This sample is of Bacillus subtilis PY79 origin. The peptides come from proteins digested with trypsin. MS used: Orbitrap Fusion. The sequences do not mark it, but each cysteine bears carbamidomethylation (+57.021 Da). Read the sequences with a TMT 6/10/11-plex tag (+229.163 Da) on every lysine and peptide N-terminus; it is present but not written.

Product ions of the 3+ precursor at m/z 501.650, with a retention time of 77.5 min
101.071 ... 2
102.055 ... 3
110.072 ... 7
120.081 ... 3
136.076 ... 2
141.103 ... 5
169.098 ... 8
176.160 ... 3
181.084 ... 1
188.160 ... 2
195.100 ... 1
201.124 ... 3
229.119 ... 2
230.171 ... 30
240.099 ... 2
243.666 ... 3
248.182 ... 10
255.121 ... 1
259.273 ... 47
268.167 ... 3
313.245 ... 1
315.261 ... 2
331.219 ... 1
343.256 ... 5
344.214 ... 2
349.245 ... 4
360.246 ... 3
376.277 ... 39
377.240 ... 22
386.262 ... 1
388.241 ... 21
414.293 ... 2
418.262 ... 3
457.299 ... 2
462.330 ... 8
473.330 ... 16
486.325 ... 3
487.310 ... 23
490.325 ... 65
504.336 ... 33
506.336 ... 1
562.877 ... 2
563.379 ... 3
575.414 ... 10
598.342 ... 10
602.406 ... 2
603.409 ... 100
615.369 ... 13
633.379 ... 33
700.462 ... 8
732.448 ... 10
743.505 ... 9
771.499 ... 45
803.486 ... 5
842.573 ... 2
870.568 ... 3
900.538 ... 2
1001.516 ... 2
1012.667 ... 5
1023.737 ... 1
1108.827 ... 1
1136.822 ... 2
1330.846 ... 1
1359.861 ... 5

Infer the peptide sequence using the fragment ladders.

The precursor at m/z 501.650 with charge 3+ has a neutral mass of 1501.928 Da.

Here is the y series, read from the C-terminus and starting from water plus a proton (19.018):
y1 376.277: +357.259 = K(+229.16)
y2 504.336: +128.059 = Q
y3 633.379: +129.043 = E
y4 732.448: +99.069 = V
y5 803.486: +71.038 = A
y6 900.538: +97.052 = P
Spacing between the final y ion and MH+: 602.40 = a gap, not read here

b-ion ladder, read starting at the N-terminus, from a single proton (1.007):
b1 377.240: +376.233 = F with the terminal +229.16
b2 490.325: +113.085 = L/I
b3 603.409: +113.084 = L/I
b4 700.462: +97.053 = P
b5 771.499: +71.037 = A
b6 870.568: +99.069 = V
From the end of the b ladder to the whole peptide (MH+, less water): 614.36 = a gap, not read here

The peptide in the match is FLIPAVEQK, at 1501.927 Da by calculation. These steps cannot tell L from I.

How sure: firm
Annotated peaks: {"b3": 603.41, "b2": 490.33, "b5": 771.50, "y1": 376.28, "y2": 504.34, "y3": 633.38, "tag ion": 230.17, "y2-NH3": 487.31, "b1": 377.24, "y3-H2O": 615.37, "y4": 732.45, "a3": 575.41, "a5": 743.51, "b4": 700.46, "internal PA": 169.10, "a2": 462.33, "y5": 803.49, "internal PA-CO": 141.10, "a1": 349.25, "b6": 870.57, "y2-H2O": 486.33, "internal VE-CO": 201.12, "imm(F)": 120.08, "internal PAV": 268.17, "imm(E)": 102.06, "y6": 900.54, "a6": 842.57, "internal VE": 229.12, "imm(Q)": 101.07}